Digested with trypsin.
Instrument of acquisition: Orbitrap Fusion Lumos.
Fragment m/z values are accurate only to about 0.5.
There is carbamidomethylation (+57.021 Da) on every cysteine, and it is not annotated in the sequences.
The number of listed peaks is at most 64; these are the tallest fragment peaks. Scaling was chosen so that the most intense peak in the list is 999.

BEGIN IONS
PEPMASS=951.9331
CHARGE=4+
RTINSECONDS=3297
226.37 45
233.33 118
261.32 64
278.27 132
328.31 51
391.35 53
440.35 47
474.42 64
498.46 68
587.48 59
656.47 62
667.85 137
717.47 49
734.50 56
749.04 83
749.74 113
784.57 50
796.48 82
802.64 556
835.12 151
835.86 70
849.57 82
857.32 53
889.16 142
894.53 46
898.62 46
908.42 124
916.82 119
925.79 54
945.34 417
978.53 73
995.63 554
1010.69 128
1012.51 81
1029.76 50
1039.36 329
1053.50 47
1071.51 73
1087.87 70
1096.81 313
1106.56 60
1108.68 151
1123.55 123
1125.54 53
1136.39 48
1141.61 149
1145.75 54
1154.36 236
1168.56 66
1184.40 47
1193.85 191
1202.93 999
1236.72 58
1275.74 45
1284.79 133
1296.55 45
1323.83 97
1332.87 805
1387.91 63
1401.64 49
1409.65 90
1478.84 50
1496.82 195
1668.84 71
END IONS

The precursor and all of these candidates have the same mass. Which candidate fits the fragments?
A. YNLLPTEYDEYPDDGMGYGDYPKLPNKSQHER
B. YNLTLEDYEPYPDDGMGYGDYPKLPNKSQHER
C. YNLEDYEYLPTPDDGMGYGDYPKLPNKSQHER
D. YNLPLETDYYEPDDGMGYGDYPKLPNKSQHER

Answer B: YNLTLEDYEPYPDDGMGYGDYPKLPNKSQHER. Matches (b and y ions) = 23 for A, 30 for B, 24 for C and 24 for D.

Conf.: almost certain, 99%
Assigned peaks: 278.27 (b2), 391.35 (b3), 474.42 (b4-H2O), 498.46 (y8^2+), 587.48 (b5-H2O), 656.47 (y5), 717.47 (b6-NH3), 734.50 (b6), 749.04 (y12^2+), 784.57 (y6), 796.48 (y21-H2O^3+ or y21-NH3^3+), 835.12 (y14^2+), 849.57 (b7), 889.16 (y23^3+), 898.62 (y7), 916.82 (y15^2+), 945.34 (y16^2+), 995.63 (y8), 1010.69 (y17^2+), 1012.51 (b8), 1039.36 (y18^2+), 1096.81 (y19^2+), 1108.68 (y9), 1123.55 (b9-H2O), 1141.61 (b9), 1154.36 (y20^2+), 1193.85 (y21-H2O^2+), 1202.93 (y21^2+), 1236.72 (y10), 1323.83 (y23-H2O^2+), 1332.87 (y23^2+), 1401.64 (b11), 1496.82 (y12), 1668.84 (y14)